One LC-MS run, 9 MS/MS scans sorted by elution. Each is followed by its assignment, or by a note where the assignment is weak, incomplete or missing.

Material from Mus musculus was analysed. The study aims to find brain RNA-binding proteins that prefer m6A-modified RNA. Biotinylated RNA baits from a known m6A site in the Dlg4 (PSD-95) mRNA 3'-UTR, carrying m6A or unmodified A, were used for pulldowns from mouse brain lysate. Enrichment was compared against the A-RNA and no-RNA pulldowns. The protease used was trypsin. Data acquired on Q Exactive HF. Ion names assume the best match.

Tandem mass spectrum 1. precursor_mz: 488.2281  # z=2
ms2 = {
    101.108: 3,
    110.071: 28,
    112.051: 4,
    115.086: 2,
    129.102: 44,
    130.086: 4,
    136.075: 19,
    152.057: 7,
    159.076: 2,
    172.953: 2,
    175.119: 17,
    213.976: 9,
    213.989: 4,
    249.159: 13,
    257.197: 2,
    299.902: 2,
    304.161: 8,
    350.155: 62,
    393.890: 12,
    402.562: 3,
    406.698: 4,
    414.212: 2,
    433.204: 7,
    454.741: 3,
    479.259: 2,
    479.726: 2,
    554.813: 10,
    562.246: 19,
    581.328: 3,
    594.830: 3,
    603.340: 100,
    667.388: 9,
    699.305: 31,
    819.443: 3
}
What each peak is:
175.12,y1 +R
304.16,y2 +E
433.20,y3 +E
562.25,y4 +E
699.31,y5 +H
350.16,y5++
406.70,y6++ +L
414.21,b3 +YLH
249.16,a2
110.07,H immonium
136.08,Y immonium
Interpretation: YLHEEER
Posterior probability: 99%
Calculated mass: 974.4458 Da; Bonds covered: 6 of 6

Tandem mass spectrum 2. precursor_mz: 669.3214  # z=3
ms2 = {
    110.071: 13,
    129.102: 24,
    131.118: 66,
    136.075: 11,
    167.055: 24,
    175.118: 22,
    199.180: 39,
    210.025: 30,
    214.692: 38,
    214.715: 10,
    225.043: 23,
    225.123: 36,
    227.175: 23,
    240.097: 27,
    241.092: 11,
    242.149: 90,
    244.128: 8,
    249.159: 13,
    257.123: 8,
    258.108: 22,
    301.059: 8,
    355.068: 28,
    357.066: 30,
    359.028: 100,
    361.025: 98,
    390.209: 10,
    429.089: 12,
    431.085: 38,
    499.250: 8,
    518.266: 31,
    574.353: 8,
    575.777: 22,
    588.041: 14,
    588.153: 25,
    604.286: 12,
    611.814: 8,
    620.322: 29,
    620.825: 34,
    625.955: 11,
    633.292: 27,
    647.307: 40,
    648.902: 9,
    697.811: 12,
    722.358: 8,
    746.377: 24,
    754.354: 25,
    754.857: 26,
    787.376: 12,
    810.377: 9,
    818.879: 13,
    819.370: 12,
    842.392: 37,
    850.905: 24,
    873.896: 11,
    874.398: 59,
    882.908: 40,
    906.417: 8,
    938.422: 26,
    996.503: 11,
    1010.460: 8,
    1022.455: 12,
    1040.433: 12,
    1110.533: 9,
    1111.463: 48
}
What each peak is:
175.12,y1 +R
390.21,y3 +QS
518.27,y4 +Q
647.31,y5 +E
746.38,y6 +V
1022.46,y8 +M(+15.99)E
575.78,y9++ +K
633.29,y10++ +D
697.81,y11++ +E
754.35,y12++ +L
818.88,y13++ +E
882.91,y14++ +Q
242.15,b2 +LQ
499.25,b4 +QE
722.36,y12-CH4SO++
850.91,y14-CH4SO++
873.90,y14-H2O++
874.40,y14-NH3++
938.42,y15-NH3++
225.12,b2-NH3
754.86,y12++ 13C
Interpretation: LQQELEDKM(+15.99)EVEQQSR
Posterior probability: 99%
Calculated mass: 2004.9422 Da; Bonds covered: 12 of 15

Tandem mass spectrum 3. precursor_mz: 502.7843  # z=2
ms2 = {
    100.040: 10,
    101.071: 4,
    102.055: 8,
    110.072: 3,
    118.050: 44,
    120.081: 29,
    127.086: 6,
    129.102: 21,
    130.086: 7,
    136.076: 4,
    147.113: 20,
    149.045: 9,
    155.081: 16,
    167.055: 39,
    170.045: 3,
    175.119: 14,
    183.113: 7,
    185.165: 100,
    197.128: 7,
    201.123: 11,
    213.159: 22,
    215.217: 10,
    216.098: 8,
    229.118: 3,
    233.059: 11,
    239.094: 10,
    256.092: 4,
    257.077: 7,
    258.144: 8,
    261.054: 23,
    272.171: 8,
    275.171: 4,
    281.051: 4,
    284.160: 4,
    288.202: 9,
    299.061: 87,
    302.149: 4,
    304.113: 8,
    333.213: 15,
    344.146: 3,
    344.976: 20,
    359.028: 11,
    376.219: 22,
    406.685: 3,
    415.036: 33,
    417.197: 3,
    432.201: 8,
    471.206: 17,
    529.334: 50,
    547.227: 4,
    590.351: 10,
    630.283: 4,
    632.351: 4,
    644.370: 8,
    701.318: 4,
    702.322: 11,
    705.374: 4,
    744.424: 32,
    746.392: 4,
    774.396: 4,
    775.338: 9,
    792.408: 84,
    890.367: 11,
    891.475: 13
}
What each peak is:
147.11,y1 +K
275.17,y2 +Q
376.22,y3 +T
590.35,y5 +TI
705.37,y6 +D
792.41,y7 +S
891.48,y8 +V
213.16,b2 +LV
129.10,y1-H2O
130.09,y1-NH3
258.14,y2-NH3
774.40,y7-H2O
185.17,a2
304.11,internal SDT
417.20,internal SDTI
101.07,Q immonium
Interpretation: LVSDTITQK
Posterior probability: 99%
Calculated mass: 1003.5550 Da; Bonds covered: 7 of 8

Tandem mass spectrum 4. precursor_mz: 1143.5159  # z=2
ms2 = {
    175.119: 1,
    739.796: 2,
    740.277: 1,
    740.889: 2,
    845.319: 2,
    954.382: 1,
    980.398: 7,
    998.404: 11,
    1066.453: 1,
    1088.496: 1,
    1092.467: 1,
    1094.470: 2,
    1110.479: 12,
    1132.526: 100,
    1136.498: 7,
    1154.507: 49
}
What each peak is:
175.12,y1 +R
1154.51,y9
1132.53,b10
1066.45,y8-NH3
1136.50,y9-H2O
Interpretation: MRVESSQEANAEVM(+15.99)REM(+15.99)TR
Posterior probability: 20%
Alternatives: M(+15.99)RVESSQEANAEVMREM(+15.99)TR 20%; M(+15.99)RVESSQEANAEVM(+15.99)REMTR 20%
The doubt is over which residue is modified.

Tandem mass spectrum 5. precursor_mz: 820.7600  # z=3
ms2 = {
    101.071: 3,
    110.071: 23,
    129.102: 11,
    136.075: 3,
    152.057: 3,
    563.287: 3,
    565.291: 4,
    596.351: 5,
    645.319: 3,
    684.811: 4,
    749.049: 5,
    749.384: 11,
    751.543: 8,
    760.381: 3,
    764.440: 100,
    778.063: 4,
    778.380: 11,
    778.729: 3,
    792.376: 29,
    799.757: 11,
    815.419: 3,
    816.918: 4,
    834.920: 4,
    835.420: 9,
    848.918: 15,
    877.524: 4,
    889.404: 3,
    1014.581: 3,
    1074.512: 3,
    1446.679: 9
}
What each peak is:
596.35,y6
764.44,y8 +PA
877.52,y9 +L
1014.58,y10 +H
749.05,y22+++
778.06,y23+++ +S
889.40,b8
1446.68,b14
792.38,b15++ +H
848.92,b16++ +L
101.07,Q immonium
110.07,H immonium
749.38,y22+++ 13C
Interpretation: KSPTM(+15.99)EQAVQTASAHLPAPAPVGR
Posterior probability: 60%

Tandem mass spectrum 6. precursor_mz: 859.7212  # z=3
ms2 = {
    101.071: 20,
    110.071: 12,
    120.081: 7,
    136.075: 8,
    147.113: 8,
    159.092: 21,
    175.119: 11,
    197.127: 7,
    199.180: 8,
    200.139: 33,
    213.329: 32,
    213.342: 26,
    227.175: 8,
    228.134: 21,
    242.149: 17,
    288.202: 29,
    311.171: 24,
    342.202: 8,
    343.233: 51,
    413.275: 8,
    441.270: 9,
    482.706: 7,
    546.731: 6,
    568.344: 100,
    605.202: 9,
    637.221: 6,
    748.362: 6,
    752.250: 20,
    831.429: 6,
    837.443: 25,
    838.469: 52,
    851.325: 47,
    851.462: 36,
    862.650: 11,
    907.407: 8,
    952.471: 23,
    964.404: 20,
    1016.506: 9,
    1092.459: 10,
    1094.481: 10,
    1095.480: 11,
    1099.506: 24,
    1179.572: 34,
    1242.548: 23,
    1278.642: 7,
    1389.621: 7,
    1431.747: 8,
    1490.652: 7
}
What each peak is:
147.11,y1 +K
343.23,y3 +PV
568.34,y6 +PGA
837.44,y9 +GPD
952.47,y10 +D
1099.51,y11 +M(+15.99)
752.25,b6
851.33,b7 +V
964.40,b8 +L
1092.46,b9 +Q
605.20,b5-H2O
342.20,internal EVL
101.07,Q immonium
136.08,Y immonium
Interpretation: DPC(+57.02)SYEVLQASDIM(+15.99)DGPDPGAPVK
Posterior probability: 90%
Calculated mass: 2576.1411 Da; Bonds covered: 10 of 23

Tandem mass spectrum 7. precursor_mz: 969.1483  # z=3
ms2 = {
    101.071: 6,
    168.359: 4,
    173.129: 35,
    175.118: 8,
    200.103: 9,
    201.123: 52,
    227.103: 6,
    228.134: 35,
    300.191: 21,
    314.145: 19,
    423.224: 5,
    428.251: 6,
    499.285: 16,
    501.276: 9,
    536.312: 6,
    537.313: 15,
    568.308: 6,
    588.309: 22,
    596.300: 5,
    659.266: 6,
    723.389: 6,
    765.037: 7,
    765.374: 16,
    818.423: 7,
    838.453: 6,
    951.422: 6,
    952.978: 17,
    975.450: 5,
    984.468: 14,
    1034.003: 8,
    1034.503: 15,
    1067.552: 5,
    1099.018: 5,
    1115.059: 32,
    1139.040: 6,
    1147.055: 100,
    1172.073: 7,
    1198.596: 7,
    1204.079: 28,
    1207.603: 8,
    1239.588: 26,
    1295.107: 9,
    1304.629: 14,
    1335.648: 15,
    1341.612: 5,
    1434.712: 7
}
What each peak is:
175.12,y1 +R
501.28,y4 +PTQ
588.31,y5 +S
838.45,y7 +HI
1067.55,y9 +TQ
1198.60,y10 +M
1335.65,y11 +H
1434.71,y12 +V
984.47,y17++
1034.00,y18++ +V
1147.06,y20++ +PE
1204.08,y21++ +N
1239.59,y22++ +A
201.12,b2 +SL
300.19,b3 +V
428.25,b4 +Q
499.29,b5 +A
1034.50,b19++
1115.06,y20-CH4SO++
1172.07,y21-CH4SO++
1295.11,y23-NH3++
596.30,b6-NH3
1341.61,b13-NH3
173.13,a2
200.10,internal QA
227.10,internal PE
228.13,internal VQ
314.15,internal QAN
659.27,internal PEVAM(+15.99)D
101.07,Q immonium
Interpretation: SLVQANPEVAM(+15.99)DSIVHMTQHISPTQR
Posterior probability: 99%
Calculated mass: 2904.4222 Da; Bonds covered: 15 of 25

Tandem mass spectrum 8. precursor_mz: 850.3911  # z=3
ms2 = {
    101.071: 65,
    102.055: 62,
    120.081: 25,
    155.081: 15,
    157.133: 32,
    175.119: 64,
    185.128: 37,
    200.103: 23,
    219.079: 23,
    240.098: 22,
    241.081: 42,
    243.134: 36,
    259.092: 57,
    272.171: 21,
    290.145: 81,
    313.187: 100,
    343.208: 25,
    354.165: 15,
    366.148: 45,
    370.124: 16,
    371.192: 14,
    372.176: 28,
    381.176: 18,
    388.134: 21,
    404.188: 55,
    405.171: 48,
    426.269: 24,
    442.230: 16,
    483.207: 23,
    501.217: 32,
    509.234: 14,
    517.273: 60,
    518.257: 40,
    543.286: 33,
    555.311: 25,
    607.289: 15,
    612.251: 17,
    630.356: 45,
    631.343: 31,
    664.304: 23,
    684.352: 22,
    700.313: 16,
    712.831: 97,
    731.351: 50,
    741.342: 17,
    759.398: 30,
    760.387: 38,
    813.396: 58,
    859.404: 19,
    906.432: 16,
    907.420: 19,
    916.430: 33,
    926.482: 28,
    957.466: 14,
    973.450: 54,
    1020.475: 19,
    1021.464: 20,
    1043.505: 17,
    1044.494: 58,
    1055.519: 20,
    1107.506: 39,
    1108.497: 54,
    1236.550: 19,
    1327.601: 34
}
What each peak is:
175.12,y1 +R
272.17,y2 +P
343.21,y3 +A
543.29,y5 +AE
731.35,y7 +GM
859.40,y9 +GA
916.43,y10 +G
973.45,y11 +G
1044.49,y12 +A
1327.60,y15 +PGE
664.30,y15++
712.83,y16++ +P
741.34,y17++ +G
219.08,b2 +SM
366.15,b3 +F
607.29,b5 +LQ
381.18,internal PPGE
509.23,internal PPGEAG
101.07,Q immonium
102.06,E immonium
120.08,F immonium
Interpretation: SMFLQMGTTAGPPGEAGGGAGMAEAPR
Posterior probability: 99%
Calculated mass: 2548.1509 Da; Bonds covered: 15 of 26
Looks chimeric with: IAQLEEELEEEQSNM(+15.99)ELLNDR [z=3] - b2 185.13, y2 290.15, b3 313.19, y3 404.19, b4 426.27, y4 517.27, b5 555.31, y5 630.36, b6 684.35, y6 759.40, b7 813.40, y7 906.43, b8 926.48, y8 1020.48, b9 1055.52, y9 1107.51

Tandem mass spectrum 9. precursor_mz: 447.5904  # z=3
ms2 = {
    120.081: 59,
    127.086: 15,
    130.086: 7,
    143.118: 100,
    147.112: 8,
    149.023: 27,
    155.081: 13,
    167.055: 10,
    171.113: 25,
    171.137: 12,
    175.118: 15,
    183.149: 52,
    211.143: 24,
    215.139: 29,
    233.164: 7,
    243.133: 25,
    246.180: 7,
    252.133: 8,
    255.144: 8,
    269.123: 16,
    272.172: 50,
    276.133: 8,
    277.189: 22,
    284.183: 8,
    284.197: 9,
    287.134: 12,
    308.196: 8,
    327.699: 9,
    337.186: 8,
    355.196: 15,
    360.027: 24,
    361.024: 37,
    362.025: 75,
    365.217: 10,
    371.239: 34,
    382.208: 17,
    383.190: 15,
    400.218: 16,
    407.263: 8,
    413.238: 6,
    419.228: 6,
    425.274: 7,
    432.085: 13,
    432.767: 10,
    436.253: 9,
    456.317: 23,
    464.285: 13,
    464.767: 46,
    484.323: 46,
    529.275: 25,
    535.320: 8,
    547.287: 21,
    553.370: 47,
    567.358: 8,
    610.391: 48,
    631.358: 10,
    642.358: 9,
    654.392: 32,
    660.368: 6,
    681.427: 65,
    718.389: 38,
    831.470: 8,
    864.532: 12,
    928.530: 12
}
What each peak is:
175.12,y1 +R
272.17,y2 +P
371.24,y3 +V
484.32,y4 +I
631.36,y5 +M(+15.99)
718.39,y6 +S
831.47,y7 +I
928.53,y8 +P
464.77,y8++
171.11,b2 +GL
284.20,b3 +I
413.24,b4 +E
255.14,y2-NH3
567.36,y5-CH4SO
654.39,y6-CH4SO
864.53,y8-CH4SO
432.77,y8-CH4SO++
143.12,a2
Interpretation: GLIEPISM(+15.99)IVPR
Posterior probability: 99%
Calculated mass: 1339.7534 Da; Bonds covered: 10 of 11
Looks chimeric with: QGTIFLAGPPLVK [z=3] - y1 147.11, y2 246.18, b3 287.13, b4 400.22, y4 456.32, b5 547.29, y5 553.37, y6 610.39, b6 660.37, y7 681.43